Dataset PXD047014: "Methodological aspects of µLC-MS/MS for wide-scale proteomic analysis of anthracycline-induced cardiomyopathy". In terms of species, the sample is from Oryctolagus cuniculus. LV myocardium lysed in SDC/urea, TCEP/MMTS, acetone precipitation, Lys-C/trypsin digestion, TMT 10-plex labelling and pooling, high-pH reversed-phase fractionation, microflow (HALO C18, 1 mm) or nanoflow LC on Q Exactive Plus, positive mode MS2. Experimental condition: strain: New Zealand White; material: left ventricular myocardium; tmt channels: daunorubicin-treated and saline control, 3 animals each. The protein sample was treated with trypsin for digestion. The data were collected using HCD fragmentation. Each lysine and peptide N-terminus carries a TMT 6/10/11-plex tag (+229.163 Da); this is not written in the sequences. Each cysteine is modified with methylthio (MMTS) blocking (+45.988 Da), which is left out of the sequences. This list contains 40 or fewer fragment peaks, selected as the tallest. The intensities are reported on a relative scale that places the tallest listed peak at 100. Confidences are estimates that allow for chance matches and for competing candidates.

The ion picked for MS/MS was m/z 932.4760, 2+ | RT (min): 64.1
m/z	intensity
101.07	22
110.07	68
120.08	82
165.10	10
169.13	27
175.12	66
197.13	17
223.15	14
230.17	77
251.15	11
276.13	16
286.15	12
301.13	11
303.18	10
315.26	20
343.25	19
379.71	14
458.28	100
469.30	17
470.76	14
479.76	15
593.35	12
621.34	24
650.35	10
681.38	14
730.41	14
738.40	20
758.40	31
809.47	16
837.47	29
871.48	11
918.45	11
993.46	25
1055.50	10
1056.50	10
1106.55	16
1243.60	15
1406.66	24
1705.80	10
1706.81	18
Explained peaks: y1 at 175.12; y2 at 303.18; y8 at 993.46; y9 at 1106.55; y10 at 1243.60; y11 at 1406.66; b1 at 343.25; b2 at 458.28; b3 at 621.34; b4 at 758.40; b5 at 871.48; b6++ at 479.76; b9++ at 650.35; y2-NH3 at 286.15; b6-H2O++ at 470.76; a1 at 315.26; a3 at 593.35; a4 at 730.41; internal HI-CO at 223.15; internal HI at 251.15; internal YH at 301.13; Imm-Q at 101.07; Imm-H at 110.07; intact tag at 230.17
Top candidate: LDYHISVQNMMQR, probability 0.99
Calculated mass: 1862.9334 Da; Error: +2.2 ppm; Residues the ladder does not order: V7-N9